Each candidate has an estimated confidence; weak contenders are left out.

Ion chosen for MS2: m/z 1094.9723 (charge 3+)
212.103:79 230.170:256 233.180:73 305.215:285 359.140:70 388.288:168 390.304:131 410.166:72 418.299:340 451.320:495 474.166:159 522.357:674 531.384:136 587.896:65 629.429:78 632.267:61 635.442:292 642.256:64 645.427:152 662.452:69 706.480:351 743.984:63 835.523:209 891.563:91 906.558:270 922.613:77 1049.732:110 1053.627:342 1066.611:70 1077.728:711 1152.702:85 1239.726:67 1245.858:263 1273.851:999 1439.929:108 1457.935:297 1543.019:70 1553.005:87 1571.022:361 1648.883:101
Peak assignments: y1 +K(+304.21) = 451.320, y2 +A = 522.357, y3 +I = 635.442, y4 +A = 706.480, y5 +E = 835.523, y6 +A = 906.558, y7 +F = 1053.627, y8 +V = 1152.702, y9 +S = 1239.726, b1 +(+304.21)-I = 418.299, b2 +L = 531.384, b3 +N = 645.427, b4 +K(+304.21) = 1077.728, b5^2+ +P = 587.896, b6 +V = 1273.851, b8 +PS = 1457.935, b9 +L = 1571.022, b11^2+ +PN = 891.563, y13-64 = 1648.883, b8-18 = 1439.929, b9-18 = 1553.005, a1 = 390.304, a4 = 1049.732, a6 = 1245.858, a9 = 1543.019, internal PN = 212.103, internal PNM(+15.99) = 359.140, internal PNM(+15.99)D = 474.166, internal K(+304.21)PV = 629.429, intact tag = 305.215
Best candidate: (+304.21)-ILNK(+304.21)PVPSLPNM(+15.99)DSVFAEAIAK(+304.21)
How sure: 0.99
Formula: C131[13C]21H251N29[15N]6O41S; Calculated mass: 3281.8879 Da; Share of listed intensity explained: 88%; Cleavages seen: 18 of 21; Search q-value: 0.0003

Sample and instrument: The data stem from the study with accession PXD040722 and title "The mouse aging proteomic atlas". The sample was prepared from Mus musculus. Sample details: strain: C57BL/6J; genotype: wild type; mixed in run: ages 6, 15, 24 and 30 months. Cleavage enzyme: trypsin. Measured on Orbitrap Fusion Lumos.